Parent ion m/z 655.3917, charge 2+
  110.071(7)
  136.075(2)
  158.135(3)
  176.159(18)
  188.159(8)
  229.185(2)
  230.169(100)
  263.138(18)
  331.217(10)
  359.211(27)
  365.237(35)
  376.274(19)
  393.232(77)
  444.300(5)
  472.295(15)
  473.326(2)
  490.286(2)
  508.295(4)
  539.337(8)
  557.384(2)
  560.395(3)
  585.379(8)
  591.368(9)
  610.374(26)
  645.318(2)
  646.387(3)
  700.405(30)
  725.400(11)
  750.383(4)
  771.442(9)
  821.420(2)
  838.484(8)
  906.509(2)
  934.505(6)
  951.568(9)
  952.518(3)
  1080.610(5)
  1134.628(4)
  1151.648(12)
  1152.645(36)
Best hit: [+229.1629]-IIEDFSK[+229.1629]
Confidence: low, 40%
Measured neutral mass: 1308.769 Da
Fragment assignments:
- intact tag, 230.169
- y1, 376.274
- a3, 557.384
- b3, 585.379
- y3, 610.374
- prec-H2O++, 646.387
- b4, 700.405
- y4, 725.400
- a6, 906.509
- b6, 934.505

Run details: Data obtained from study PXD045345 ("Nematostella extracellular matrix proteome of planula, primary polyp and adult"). The origin of the sample is Nematostella vectensis. The sample: material: decellularized mesoglea (extracellular matrix). The proteins underwent trypsin digestion. Mass spectrometer used: Q Exactive.